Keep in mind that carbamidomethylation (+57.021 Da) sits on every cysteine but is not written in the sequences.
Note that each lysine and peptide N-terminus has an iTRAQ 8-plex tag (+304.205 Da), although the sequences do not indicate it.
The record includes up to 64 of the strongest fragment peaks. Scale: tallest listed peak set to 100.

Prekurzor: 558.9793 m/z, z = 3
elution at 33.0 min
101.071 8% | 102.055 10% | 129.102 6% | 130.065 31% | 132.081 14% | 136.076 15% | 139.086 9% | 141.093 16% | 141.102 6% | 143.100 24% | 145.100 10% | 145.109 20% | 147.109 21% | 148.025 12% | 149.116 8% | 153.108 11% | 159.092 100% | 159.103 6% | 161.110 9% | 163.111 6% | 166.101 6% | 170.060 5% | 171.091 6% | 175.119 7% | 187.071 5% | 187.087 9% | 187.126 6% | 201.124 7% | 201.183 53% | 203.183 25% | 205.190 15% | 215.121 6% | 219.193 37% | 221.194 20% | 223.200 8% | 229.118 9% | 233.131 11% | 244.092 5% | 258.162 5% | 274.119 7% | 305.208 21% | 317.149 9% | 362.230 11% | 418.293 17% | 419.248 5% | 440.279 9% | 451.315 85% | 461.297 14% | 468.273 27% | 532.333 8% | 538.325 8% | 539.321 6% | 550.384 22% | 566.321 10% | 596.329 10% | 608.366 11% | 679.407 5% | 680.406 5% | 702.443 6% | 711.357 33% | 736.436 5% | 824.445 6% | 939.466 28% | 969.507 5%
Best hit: YQDLDWVK, probability 0.99
Modifications: only the fixed ones
Molecular formula: C64[13C]14H119N17[15N]2O21
Precursor error: -4.6 ppm
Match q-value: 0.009
Protein match: Tetratricopeptide repeat protein (MAE_00070, B0JFN5)
Position in protein: 239-246
Taxon: Microcystis aeruginosa
Neutral mass: 1673.916 Da
Assigned peaks: 159.09 -> imm W, 451.32 -> y1, 711.36 -> b3, 939.47 -> b5, 468.27 -> b1, 550.38 -> y2, 305.21 -> intact tag, 136.08 -> imm Y, 596.33 -> b2, 440.28 -> a1, 101.07 -> imm Q, 824.45 -> b4

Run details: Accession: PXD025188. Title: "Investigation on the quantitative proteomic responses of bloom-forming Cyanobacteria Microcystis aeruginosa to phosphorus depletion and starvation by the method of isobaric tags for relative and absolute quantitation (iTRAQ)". In terms of species, the sample is from Microcystis aeruginosa. Experimental condition: strain: FACHB-905; material: cells; medium: BG-11 with varied phosphorus; time: 7 days; mixed conditions: phosphorus 5.4 mg/L (2 replicates), 0.054 mg/L (3 replicates), 0 mg/L (3 replicates); fraction: SCX fraction 7. The protein sample was treated with trypsin for digestion. MS instrument: Q Exactive HF | fragmentation: HCD.